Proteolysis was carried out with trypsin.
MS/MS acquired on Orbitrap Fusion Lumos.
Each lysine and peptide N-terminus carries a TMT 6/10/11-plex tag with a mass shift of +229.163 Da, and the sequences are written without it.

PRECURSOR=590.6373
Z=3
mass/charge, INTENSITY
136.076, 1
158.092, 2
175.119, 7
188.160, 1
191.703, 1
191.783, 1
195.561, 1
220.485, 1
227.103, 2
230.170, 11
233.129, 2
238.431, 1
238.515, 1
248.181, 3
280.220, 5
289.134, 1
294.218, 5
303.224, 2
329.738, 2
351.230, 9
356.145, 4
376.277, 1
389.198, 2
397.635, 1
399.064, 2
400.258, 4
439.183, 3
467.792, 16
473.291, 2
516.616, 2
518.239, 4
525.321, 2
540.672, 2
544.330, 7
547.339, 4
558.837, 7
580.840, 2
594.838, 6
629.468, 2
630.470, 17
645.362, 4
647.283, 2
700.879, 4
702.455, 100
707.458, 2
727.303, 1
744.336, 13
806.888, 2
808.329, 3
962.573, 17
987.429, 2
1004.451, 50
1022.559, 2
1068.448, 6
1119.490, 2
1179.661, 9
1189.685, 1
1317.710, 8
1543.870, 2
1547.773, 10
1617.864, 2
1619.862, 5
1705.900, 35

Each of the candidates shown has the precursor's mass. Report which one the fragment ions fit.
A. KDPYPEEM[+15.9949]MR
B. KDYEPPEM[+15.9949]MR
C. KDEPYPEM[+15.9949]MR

The peptide is KDPYPEEM[+15.9949]MR (A). Totals of matched b and y ions: 11 for A, 7 for B and 7 for C.

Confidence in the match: 0.90
Other candidates: KDPYPEEMM[+15.9949]R [0.10]
Peak identities for the first candidate: {"136.076": "Y immonium", "158.092": "y1-NH3+", "175.119": "y1+", "227.103": "y3++", "230.170": "intact tag", "289.134": "y2-NH3+", "294.218": "b1++", "356.145": "y5++", "389.198": "y3-CH4SO+", "400.258": "b3++", "518.239": "y4-CH4SO+", "594.838": "b6++", "647.283": "y5-CH4SO+", "702.455": "b2+", "744.336": "y6-CH4SO+", "808.329": "y6+", "962.573": "b4+", "1004.451": "y8-CH4SO+", "1068.448": "y8+", "1317.710": "b7+"}